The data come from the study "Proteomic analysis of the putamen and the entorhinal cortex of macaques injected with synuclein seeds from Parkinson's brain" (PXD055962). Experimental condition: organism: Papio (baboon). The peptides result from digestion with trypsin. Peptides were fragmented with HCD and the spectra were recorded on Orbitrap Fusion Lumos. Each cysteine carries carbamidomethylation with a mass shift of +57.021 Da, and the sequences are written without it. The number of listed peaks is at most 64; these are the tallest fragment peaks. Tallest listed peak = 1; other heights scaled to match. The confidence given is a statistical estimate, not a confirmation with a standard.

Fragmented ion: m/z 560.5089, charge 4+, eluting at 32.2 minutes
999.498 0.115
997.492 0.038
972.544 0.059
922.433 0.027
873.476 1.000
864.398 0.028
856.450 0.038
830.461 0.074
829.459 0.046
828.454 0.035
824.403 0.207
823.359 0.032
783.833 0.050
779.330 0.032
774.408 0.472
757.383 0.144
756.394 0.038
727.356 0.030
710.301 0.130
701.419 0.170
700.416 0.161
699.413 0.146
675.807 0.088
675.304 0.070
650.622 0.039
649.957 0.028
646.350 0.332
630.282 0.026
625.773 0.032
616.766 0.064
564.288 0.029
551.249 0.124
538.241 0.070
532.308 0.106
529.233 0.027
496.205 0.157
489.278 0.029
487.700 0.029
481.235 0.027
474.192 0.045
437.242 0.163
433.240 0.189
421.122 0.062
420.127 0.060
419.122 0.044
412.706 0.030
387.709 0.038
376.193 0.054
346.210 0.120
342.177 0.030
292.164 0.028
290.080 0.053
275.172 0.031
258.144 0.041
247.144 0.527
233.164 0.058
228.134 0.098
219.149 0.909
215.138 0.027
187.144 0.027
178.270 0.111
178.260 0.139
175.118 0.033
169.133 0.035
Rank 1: YKPVCNQVECHPYFNQR
Match confidence: 90%
Runners-up: n/a
Theoretical neutral mass: 2238.0099 Da
Mass error: -1.5 ppm
Explained intensity: 11%
Protein: NADP-dependent oxidoreductase domain-containing protein (A0A2I3LR75)
Neutral mass: 2238.006 Da
Order not fixed by the main ion series: Y1-K2, P3-Q7, E9-C10, F14-Q16
Assigned peaks: 175.118 [y1]; 292.164 [b2]; 412.706 [y6++]; 481.235 [y7++]; 551.249 [b9-NH3++]; 564.288 [y4]; 616.766 [y9-H2O++]; 625.773 [y9++]; 649.957 [y15+++]; 675.304 [y10++]; 675.807 [y10++ isotope]; 727.356 [y5]; 824.403 [y6]